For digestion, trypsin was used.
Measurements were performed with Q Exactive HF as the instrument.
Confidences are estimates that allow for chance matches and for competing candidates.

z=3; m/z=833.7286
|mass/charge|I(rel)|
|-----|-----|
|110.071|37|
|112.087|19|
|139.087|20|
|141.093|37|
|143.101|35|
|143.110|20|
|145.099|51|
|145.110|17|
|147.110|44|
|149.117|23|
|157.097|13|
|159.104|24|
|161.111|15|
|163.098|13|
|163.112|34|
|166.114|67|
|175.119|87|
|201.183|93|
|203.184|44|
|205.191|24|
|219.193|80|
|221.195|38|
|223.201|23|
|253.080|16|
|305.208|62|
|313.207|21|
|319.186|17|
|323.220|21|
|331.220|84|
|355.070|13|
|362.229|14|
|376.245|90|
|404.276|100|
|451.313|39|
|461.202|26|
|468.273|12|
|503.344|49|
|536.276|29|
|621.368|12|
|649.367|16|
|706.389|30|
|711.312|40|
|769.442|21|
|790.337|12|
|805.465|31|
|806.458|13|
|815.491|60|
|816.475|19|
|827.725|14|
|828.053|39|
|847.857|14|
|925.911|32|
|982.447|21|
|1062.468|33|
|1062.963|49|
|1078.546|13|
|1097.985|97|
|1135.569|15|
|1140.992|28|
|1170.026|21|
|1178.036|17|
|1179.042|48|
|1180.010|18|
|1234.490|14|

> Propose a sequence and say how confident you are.
1) [+304.2054]-AC[+57.0215]LGVSGEGLSNENC[+57.0215]NSDRR [almost certain]

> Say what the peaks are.
175.119 is y1, 331.220 is y2, 166.114 is y2²⁺, 461.202 is y7²⁺, 711.312 is y12²⁺, 847.857 is y15²⁺, 925.911 is y17²⁺, 982.447 is y18²⁺, 1062.468 is y19²⁺, 376.245 is b1, 536.276 is b2, 649.367 is b3, 706.389 is b4, 805.465 is b5, 1078.546 is b8, 1135.569 is b9, 313.207 is y2-H2O, 790.337 is y6-NH3, 1234.490 is y10-NH3, 621.368 is a3, 827.725 is precursor-H2O³⁺, 828.053 is precursor-NH3³⁺, 112.087 is R-NH3 immonium, 1062.963 is y19²⁺ M+1

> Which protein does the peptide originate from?
C-type lectin domain-containing protein (C7M84_006993, A0A3R7P3L1), residues 294 to 313.

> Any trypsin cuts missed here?
1; cleavage was missed after R19.

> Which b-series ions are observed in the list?
b1, b2, b3, b4, b5, b8 and b9.